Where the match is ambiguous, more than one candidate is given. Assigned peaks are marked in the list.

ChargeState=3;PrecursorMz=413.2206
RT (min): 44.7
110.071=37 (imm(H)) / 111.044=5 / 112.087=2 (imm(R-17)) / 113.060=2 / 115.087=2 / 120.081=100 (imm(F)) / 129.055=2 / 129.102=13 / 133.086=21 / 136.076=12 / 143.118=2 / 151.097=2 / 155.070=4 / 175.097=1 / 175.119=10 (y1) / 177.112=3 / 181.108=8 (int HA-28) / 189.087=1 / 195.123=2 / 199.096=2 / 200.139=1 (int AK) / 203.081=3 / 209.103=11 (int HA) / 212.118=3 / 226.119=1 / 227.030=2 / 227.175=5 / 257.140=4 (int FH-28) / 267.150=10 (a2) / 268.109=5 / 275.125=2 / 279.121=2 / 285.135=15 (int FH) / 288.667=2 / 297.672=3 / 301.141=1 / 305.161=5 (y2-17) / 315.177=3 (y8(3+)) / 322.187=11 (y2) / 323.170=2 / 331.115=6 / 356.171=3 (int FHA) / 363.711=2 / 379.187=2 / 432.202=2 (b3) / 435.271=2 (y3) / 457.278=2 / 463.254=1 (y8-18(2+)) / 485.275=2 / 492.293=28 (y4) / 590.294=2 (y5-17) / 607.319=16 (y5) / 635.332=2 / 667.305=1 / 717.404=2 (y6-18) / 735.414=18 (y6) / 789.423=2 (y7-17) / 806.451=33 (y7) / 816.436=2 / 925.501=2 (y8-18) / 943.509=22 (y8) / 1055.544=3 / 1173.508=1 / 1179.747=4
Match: FFHAKDGIFR - 99%
Modified residues: none
Formula: C60H84N16O13
Share of listed intensity explained: 73%
Backbone bonds with an ion: 8 of 9
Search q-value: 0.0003
Protein: Thioredoxin-related transmembrane protein 4 (TMX4, Q9H1E5)
Organism: Homo sapiens
Order taken from the database: none

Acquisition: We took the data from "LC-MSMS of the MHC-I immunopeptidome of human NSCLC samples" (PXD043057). Sample species: Homo sapiens. Conditions of this sample: material: lung tumor tissue; clinical group: non-small cell lung carcinoma; extract: MHC class I immunoprecipitation (W6/32), eluted peptides. The peptides were measured without protease digestion. The instrument used was orbitrap.